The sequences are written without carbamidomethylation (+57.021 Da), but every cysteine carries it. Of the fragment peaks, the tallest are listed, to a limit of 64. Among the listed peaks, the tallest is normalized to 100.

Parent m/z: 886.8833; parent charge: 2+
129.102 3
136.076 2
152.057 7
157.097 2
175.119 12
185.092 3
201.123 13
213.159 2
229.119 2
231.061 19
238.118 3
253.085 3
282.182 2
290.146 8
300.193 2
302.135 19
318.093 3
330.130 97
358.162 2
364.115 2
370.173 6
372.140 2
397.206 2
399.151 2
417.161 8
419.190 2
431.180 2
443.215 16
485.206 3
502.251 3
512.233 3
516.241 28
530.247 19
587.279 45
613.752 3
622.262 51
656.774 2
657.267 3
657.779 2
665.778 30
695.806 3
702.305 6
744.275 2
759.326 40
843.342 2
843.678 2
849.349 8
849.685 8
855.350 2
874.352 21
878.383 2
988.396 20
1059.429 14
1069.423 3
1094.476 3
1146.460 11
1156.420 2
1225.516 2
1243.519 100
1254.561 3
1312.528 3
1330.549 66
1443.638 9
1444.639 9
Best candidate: DDVISPSANN[Deamidated]GDAPEDR, probability 99%
Modified residues: deamidation on N10 | Molecular formula: C70H109N21O33 | Calculated mass: 1771.7497 Da | Explained intensity: 88% | Bond coverage: 15 of 16 | Stretches of unproven order: none
Assigned peaks: 1243.519 is y12; 330.130 is b3; 1330.549 is y13; 622.262 is y12(2+); 587.279 is y5; 759.326 is y7; 665.778 is y13(2+); 516.241 is y4; 874.352 is y8; 988.396 is y9; 231.061 is b2; 530.247 is b5; 302.135 is a3; 443.215 is b4; 1059.429 is y10; 201.123 is internal IS; 175.119 is y1; 1146.460 is y11; 1444.639 is y14 13C; 1443.638 is y14; 290.146 is y2; 370.173 is internal PSAN; 702.305 is y6; 613.752 is y12-NH3(2+); 185.092 is internal SP; 512.233 is b5-H2O; 657.267 is y13-NH3(2+); 502.251 is a5; 300.193 is internal VIS; 1225.516 is y12-H2O; 419.190 is y3; 157.097 is internal SP-CO; 656.774 is y13-H2O(2+); 213.159 is internal VI; 282.182 is internal VIS-H2O

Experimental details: The specimen is from Homo sapiens. Recorded for this sample: material: peripheral blood mononuclear cell nuclear extract; treatment: none (nuclear proteome); extract: nuclear extract, FASP digest; method: label-free, SAX fractionation; fraction: SAX pH 3. Fragmentation mode: HCD.